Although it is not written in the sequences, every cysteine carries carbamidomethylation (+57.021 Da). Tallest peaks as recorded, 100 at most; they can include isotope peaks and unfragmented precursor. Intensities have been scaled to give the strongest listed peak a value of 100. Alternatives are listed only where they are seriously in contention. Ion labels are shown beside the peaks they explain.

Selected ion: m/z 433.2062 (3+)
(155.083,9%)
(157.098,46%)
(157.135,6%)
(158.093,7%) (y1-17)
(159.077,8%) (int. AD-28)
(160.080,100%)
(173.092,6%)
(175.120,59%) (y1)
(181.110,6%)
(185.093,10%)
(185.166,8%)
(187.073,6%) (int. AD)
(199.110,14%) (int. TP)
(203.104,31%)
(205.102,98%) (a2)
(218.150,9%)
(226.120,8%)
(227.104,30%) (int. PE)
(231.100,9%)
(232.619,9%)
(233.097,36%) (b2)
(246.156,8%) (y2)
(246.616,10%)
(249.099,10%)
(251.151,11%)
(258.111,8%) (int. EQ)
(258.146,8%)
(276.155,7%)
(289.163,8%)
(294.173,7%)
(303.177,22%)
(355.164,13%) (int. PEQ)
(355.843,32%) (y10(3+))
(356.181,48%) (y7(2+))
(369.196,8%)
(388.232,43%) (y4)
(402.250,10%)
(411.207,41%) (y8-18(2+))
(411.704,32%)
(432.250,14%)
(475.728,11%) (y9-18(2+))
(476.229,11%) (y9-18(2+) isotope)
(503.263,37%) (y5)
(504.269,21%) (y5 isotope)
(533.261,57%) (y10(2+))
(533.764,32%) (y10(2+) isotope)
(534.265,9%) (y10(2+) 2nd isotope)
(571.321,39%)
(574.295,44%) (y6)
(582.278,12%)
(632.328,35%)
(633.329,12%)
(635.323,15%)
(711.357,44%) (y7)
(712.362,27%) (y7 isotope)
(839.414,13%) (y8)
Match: MTPEQHADAAAR, very likely
Calculated mass: 1296.5881 Da
Error: +6.7 ppm
Share of listed intensity explained: 59%
Backbone bonds with an ion: 8 of 11
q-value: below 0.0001
Organism: Ruegeria pomeroyi
Measured neutral mass: 1296.597 Da
Order not fixed by the main ion series: M1-T2, P3-E4

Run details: Organisms in this study: Alteromonas macleodii and Ruegeria pomeroyi DSS-3. Sample details: strain: DSS-3; material: cells; medium: acetate. Peptides were produced with trypsin as the protease. Instrument used: Orbitrap Fusion.